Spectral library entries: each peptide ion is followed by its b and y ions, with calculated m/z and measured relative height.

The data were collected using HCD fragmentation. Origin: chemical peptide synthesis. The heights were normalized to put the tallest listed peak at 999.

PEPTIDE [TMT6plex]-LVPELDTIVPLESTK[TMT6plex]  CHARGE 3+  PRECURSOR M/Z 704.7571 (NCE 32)
343.254 40 b1
376.276 210 y1
442.323 270 b2
452.271 390 y6^2
477.323 90 y2
501.805 60 y7^2
564.355 270 y3
668.418 250 b4
693.398 280 y4
781.502 110 b5
806.482 100 y5
885.509 50 y14^2
896.529 170 b6
903.535 999 y6
997.577 310 b7
1002.603 80 y7
1110.661 200 b8
1209.729 210 b9

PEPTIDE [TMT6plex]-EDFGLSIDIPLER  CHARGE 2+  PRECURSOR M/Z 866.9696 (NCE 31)
175.119 230 y1
304.162 20 y2
359.213 110 b1
474.240 350 b2
514.298 200 y4
621.308 70 b3
627.382 999 y5
678.330 80 b4
742.409 40 y6
791.414 130 b5
855.493 20 y7
878.446 80 b6
942.525 70 y8
991.530 40 b7
1055.609 20 y9
1106.557 749 b8
1112.631 70 y10
1219.641 160 b9
1259.699 150 y11
1374.726 60 y12
1429.778 10 b11
1558.820 50 b12

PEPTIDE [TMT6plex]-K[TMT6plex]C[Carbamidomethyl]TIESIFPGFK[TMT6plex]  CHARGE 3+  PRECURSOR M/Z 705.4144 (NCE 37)
339.213 240 y4^2
376.276 260 y1
412.747 50 y5^2
424.757 110 b3^2
481.299 100 b4^2
523.344 120 y2
545.820 410 b5^2
580.366 280 y3
589.336 949 b6^2
645.878 420 b7^2
677.418 999 y4
719.412 270 b8^2
824.487 210 y5
961.591 50 b4
1024.603 70 y7
1090.633 30 b5
1153.646 40 y8
1177.665 100 b6
1290.749 50 b7
1437.818 40 b8